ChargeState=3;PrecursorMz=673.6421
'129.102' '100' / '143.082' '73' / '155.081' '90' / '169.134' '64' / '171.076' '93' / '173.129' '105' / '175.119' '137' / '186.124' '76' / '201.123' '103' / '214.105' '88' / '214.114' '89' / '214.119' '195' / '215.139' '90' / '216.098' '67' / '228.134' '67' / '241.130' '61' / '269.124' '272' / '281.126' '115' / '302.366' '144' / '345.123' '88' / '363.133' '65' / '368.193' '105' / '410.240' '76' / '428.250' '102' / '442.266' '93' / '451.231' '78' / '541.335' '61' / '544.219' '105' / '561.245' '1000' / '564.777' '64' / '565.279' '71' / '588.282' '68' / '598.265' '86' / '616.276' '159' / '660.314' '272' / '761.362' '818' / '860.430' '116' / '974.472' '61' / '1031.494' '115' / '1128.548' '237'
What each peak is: 175.119: y1; 561.245: y4; 281.126: y4^2; 660.314: y5; 761.362: y6; 860.430: y7; 974.472: y8; 1031.494: y9; 1128.548: y10; 564.777: y10^2; 544.219: y4-17; 155.081: GP internal; 173.129: VT-28 internal; 186.124: NV-28 internal; 201.123: VT internal; 214.119: NV internal; 269.124: PGN internal; 363.133: GTM[Oxidation]G internal; 368.193: PGNV internal; 565.279: y10^2 isotope
Peptide: AGTM[Oxidation]GPVC[Carbamidomethyl]TPGNVTVPC[Carbamidomethyl]ER
Match probability: 0.90
PTMs: oxidation on M4, carbamidomethylation on C8 and carbamidomethylation on C17 | Calculated monoisotopic mass: 2017.9020 Da | Error: +1.2 ppm | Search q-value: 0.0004 | Termini: one end was not made by the enzyme

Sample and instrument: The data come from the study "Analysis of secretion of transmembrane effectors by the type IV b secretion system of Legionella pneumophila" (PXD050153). organism=Legionella pneumophila. The digestion used trypsin. Acquired on Q Exactive with HCD.